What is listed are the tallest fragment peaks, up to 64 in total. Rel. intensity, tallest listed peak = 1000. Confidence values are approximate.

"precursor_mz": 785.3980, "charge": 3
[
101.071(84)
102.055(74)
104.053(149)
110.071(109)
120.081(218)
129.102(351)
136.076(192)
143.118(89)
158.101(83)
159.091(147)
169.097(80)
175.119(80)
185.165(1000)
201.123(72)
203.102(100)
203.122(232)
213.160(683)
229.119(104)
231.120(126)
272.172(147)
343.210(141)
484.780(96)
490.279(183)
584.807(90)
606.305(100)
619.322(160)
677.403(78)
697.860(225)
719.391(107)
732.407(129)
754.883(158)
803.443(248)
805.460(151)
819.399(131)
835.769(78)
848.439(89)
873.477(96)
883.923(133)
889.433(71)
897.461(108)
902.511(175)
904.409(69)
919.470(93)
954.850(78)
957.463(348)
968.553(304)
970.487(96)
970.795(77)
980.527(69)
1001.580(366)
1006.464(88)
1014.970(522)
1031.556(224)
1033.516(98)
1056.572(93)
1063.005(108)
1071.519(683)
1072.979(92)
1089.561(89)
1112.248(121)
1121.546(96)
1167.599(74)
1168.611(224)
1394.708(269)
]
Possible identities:
1. LVIDFEENPEHEVALEFAPR	near certain
Protein match: GreA/GreB family elongation factor (Amuc_0531, B2UNZ9)
Residues: 51-70
Measured neutral mass: 2353.172 Da
Fragment ions:
[
101.071(84) = none
102.055(74) = imm E
104.053(149) = none
110.071(109) = imm H
120.081(218) = imm F
129.102(351) = none
136.076(192) = none
143.118(89) = none
158.101(83) = none
159.091(147) = none
169.097(80) = internal-AP
175.119(80) = y1
185.165(1000) = a2
201.123(72) = internal-ID-CO
203.102(100) = none
203.122(232) = none
213.160(683) = b2
229.119(104) = internal-ID
231.120(126) = none
272.172(147) = y2
343.210(141) = y3
484.780(96) = none
490.279(183) = y4
584.807(90) = y10²⁺
606.305(100) = none
619.322(160) = y5
677.403(78) = none
697.860(225) = y12²⁺
719.391(107) = none
732.407(129) = y6
754.883(158) = y13²⁺
803.443(248) = y7
805.460(151) = none
819.399(131) = y14²⁺
835.769(78) = none
848.439(89) = none
873.477(96) = none
883.923(133) = y15²⁺
889.433(71) = none
897.461(108) = none
902.511(175) = y8
904.409(69) = none
919.470(93) = none
954.850(78) = none
957.463(348) = y16²⁺
968.553(304) = none
970.487(96) = none
970.795(77) = none
980.527(69) = none
1001.580(366) = none
1006.464(88) = y17-NH3²⁺
1014.970(522) = y17²⁺
1031.556(224) = y9
1033.516(98) = none
1056.572(93) = none
1063.005(108) = y18-NH3²⁺
1071.519(683) = y18²⁺
1072.979(92) = none
1089.561(89) = none
1112.248(121) = none
1121.546(96) = none
1167.599(74) = none
1168.611(224) = y10
1394.708(269) = y12
]

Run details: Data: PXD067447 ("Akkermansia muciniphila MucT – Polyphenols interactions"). The analysed material came from Akkermansia muciniphila ATCC BAA-835. Experimental condition: strain: MucT (ATCC BAA-835); material: cells; medium: basal medium; treatment: vehicle control; time: 21 h. The protease used was trypsin. Fragmentation was carried out by HCD, with Orbitrap Exploris 480 as the instrument.